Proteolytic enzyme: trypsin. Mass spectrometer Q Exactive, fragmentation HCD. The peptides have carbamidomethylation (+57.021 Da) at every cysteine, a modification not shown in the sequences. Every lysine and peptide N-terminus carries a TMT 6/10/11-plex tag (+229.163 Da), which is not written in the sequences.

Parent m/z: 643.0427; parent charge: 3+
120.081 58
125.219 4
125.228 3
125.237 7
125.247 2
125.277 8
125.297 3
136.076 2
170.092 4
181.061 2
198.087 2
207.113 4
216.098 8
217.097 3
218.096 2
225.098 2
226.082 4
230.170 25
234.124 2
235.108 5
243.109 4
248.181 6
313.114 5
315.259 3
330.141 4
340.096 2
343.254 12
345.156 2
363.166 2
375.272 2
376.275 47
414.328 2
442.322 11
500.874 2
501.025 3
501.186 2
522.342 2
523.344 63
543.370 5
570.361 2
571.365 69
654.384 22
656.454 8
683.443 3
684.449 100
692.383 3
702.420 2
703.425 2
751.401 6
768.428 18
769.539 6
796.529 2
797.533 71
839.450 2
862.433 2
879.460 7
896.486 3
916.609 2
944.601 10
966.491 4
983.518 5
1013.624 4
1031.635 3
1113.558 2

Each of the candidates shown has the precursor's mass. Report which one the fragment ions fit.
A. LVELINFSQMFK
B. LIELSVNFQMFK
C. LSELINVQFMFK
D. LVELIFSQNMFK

Answer: D
The b and y ion matches total 8 for A, 4 for B, 4 for C and 13 for D.

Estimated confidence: almost certain
Assigned peaks:
  684.449 b4
  797.533 b5
  571.365 b3
  523.344 y2
  120.081 immonium F
  376.275 y1
  230.170 cleaved tag
  654.384 y3
  768.428 y4
  343.254 b1
  442.322 b2
  944.601 b6
  216.098 int. SQ
  656.454 a4
  879.460 y5-17
  769.539 a5
  751.401 y4-17
  983.518 y6
  543.370 a3
  235.108 int. FS
  966.491 y6-17
  330.141 int. SQN
  207.113 int. FS-28
  1013.624 b7-18
  243.109 int. QN
  315.259 a1
  1031.635 b7
  217.097 int. FS-18
  896.486 y5
  916.609 a6
  198.087 int. SQ-18
  363.166 int. FSQ
  414.328 a2
  1113.558 y7-17
  345.156 int. FSQ-18